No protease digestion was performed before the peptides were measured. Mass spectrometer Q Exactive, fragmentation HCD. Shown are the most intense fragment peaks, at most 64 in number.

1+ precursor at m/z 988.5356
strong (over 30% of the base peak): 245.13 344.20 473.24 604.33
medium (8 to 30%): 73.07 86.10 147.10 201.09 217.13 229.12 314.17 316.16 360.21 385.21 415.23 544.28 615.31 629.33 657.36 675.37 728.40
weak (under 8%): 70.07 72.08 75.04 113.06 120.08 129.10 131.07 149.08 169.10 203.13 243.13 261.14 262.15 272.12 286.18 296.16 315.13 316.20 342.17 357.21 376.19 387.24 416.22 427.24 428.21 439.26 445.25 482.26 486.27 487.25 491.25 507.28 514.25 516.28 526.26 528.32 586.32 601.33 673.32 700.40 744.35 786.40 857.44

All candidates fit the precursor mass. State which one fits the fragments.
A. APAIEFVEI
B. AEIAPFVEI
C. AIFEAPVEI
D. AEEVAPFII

Candidate B.

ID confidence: confident, 99%
Peak assignments: 604.33 [y5], 344.20 [int PFV], 473.24 [int PFVE], 245.13 [int PF], 314.17 [b3], 385.21 [b4], 675.37 [y6], 415.23 [int APFV], 728.40 [b7], 229.12 [int VE], 360.21 [y3], 86.10 [L/I immonium], 201.09 [b2], 657.36 [y6-H2O], 217.13 [int PF-CO], 629.33 [b6], 316.16 [int APF], 586.32 [y5-H2O], 70.07 [P immonium], 700.40 [a7], 857.44 [b8], 482.26 [b5], 357.21 [a4], 601.33 [a6], 243.13 [y2-H2O], 120.08 [F immonium], 286.18 [a3], 261.14 [y2], 72.08 [V immonium], 507.28 [y4], 376.19 [int FVE], 169.10 [int AP]